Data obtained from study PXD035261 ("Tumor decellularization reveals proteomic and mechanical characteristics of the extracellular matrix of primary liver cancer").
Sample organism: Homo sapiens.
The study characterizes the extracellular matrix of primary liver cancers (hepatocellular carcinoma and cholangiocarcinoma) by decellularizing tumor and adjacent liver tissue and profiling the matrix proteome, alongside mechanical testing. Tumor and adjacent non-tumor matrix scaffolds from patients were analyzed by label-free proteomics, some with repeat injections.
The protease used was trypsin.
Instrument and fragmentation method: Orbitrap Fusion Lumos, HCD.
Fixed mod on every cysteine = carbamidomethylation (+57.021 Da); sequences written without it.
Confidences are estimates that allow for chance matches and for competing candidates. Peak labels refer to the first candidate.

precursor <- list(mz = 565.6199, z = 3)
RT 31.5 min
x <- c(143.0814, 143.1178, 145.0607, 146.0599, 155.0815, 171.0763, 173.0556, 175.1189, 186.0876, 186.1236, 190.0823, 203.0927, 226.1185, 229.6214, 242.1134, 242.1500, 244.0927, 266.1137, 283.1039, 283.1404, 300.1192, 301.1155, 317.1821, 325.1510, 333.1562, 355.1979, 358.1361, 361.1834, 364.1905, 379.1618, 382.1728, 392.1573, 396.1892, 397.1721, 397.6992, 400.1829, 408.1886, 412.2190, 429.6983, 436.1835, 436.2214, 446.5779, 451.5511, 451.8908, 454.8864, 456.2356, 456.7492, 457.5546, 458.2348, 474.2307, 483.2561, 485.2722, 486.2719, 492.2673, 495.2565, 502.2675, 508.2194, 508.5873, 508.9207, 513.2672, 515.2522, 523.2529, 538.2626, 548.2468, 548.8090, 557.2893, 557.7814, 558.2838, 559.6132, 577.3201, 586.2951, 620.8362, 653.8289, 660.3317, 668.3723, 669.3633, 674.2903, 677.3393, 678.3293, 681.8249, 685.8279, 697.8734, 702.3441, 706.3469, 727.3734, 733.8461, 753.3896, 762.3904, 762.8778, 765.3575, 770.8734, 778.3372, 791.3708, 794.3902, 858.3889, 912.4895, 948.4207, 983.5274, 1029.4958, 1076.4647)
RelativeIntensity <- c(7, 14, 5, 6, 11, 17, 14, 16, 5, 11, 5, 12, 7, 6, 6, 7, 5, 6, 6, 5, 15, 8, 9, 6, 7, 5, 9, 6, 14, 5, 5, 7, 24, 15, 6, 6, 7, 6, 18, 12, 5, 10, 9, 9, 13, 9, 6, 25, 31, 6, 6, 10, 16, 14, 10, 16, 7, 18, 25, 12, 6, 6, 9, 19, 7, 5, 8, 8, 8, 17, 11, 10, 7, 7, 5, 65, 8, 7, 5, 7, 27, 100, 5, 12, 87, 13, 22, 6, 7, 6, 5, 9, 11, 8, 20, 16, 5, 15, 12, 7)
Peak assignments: 145.06 = a2; 173.06 = b2; 175.12 = y1; 229.62 = y4^2+; 242.11 = internal GPS; 242.15 = internal GLA; 283.10 = b3-H2O; 283.14 = internal QGP; 301.12 = b3; 355.20 = internal PSGL; 358.14 = b4; 361.18 = y3; 364.19 = y7^2+; 456.75 = y9^2+; 458.23 = y4; 483.26 = internal PSGLAG; 492.27 = y10^2+; 548.81 = y11^2+; 559.61 = prec-H2O^3+; 577.32 = y12^2+; 620.84 = y13^2+; 669.36 = y14^2+; 697.87 = y15^2+; 727.37 = y7; 753.39 = y16-NH3^2+; 765.36 = b9-H2O; 912.49 = y9; 983.53 = y10
What it could be:
- GDQGPSGLAGKP(+15.99)GVPGER 0.70